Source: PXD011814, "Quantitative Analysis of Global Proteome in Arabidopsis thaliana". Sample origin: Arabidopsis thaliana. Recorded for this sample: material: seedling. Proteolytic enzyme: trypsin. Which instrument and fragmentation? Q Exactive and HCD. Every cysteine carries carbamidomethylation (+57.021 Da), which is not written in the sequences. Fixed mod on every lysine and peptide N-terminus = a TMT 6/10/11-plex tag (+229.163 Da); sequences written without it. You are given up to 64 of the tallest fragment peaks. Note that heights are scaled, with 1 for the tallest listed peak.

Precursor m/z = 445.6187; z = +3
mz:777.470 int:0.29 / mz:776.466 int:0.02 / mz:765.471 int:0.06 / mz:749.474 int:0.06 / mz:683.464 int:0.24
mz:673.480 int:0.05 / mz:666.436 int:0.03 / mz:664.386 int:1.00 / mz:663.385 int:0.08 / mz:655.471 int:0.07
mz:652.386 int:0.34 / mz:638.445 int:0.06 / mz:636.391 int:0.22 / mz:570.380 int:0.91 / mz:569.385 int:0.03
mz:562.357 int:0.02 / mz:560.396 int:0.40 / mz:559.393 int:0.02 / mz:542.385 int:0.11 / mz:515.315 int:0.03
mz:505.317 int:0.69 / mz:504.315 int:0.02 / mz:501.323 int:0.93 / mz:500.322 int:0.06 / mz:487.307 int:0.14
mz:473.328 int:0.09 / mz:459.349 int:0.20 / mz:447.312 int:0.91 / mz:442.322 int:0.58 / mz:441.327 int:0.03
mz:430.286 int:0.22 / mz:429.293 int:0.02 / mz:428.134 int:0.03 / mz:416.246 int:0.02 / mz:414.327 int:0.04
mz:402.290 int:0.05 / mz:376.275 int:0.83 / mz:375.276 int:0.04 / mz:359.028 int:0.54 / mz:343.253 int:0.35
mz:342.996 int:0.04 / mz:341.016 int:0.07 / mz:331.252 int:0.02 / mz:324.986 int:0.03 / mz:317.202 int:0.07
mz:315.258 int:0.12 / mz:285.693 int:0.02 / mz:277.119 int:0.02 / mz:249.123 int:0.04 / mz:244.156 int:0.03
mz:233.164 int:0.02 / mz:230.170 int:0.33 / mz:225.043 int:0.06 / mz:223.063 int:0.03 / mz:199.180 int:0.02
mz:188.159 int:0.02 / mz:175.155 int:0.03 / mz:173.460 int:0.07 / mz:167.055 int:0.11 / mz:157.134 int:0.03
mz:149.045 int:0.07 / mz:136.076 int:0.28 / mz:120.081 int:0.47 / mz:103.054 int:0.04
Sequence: IVQLFEK
Estimated probability: 50%
Other candidates: LVQLFEK, probability 50%
Leucine and isoleucine cannot be told apart here.
Precursor neutral mass: 1333.834 Da
Identified fragments (best match): b3 = 570.380 | y1 = 376.275 | y2 = 505.317 | b2 = 442.322 | imm. F = 120.081 | b1 = 343.253 | y3 = 652.386 | whole tag = 230.170 | b4 = 683.464 | y2-H2O = 487.307 | a1 = 315.258 | a3 = 542.385 | a4 = 655.471 | y4 = 765.471 | a2 = 414.327 | internal FE-CO = 249.123 | y2-H2O^2 = 244.156 | b4-NH3 = 666.436 | internal FE = 277.119